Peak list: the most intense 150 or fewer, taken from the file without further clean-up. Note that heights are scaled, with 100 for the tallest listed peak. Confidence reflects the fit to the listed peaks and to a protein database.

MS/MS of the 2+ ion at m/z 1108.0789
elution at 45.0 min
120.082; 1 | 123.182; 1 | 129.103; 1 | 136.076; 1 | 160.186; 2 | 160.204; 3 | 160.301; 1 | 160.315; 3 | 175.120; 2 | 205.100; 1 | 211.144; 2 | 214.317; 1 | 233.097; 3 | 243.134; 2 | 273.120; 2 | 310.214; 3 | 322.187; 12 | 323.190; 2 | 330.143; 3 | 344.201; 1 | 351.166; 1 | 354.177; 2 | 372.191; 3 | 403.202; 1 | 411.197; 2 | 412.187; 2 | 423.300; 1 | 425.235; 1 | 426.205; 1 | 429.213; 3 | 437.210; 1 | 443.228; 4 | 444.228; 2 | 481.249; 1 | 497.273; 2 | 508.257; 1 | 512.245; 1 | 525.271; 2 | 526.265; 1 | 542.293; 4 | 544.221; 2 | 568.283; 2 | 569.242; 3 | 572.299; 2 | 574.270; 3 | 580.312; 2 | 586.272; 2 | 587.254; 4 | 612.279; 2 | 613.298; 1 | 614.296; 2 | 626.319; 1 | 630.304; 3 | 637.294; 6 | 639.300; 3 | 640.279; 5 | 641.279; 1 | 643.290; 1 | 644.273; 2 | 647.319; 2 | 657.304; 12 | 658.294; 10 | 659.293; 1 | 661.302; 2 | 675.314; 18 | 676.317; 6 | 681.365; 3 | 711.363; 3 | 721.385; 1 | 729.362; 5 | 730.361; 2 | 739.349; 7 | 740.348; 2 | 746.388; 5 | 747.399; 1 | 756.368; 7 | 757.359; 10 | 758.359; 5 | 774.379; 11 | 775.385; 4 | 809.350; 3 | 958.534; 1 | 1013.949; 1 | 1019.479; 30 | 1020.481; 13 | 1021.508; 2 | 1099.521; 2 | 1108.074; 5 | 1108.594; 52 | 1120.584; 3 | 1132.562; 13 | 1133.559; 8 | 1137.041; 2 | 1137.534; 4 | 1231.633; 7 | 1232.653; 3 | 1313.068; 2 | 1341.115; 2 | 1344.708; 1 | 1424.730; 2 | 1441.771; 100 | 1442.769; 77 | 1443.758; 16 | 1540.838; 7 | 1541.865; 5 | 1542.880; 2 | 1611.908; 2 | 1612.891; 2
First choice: TMLGSNAVPIVLPIGDEADFR
ID confidence: 0.99
Not ruled out: nothing close
Modifications: none
Molecular formula: C98H159N25O31S
Backbone bonds with an ion: 14 of 20
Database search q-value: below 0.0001
From protein: Elongation factor G (fusA, F0REZ0)
Organism: Cellulophaga lytica
Precursor neutral mass: 2214.143 Da
Ions assigned:
y1 175.120
y2 322.187
y3 437.210
y4 508.257
y5 637.294
y7 809.350
y9 1019.479
y10 1132.562
y11 1231.633
y12 1344.708
y13 1441.771
y13²⁺ 721.385
y14 1540.838
b2 233.097
b4 403.202
b7 675.314
b8 774.379
y13-NH3 1424.730
b6-H2O 586.272
b6-NH3 587.254
b7-H2O 657.304
b7-NH3 658.294
b8-H2O 756.368
b8-NH3 757.359
a2 205.100
a7 647.319
a8 746.388
prec²⁺ 1108.074
int. PI 211.144
int. SNA 273.120
int. VPI 310.214
int. GSNA 330.143
int. LGSN 372.191
imm F 120.082
y2 iso1 323.190
b7-NH3 iso1 659.293
b7 iso1 676.317
b8-NH3 iso1 758.359
b8 iso1 775.385
y9 iso1 1020.481
y10 iso1 1133.559
y13 iso1 1442.769

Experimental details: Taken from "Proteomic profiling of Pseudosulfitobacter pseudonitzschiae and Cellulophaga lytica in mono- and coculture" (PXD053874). The study's record names Cellulophaga lytica and Pseudosulfitobacter pseudonitzschiae. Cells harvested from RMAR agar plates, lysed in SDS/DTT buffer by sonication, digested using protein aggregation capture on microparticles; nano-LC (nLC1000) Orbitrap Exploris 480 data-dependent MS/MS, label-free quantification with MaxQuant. Sample details: material: cells from agar colonies; medium: RMAR agar (1.2% agar). The peptides result from digestion with trypsin. Instrument = Orbitrap Exploris 480; fragmentation = HCD.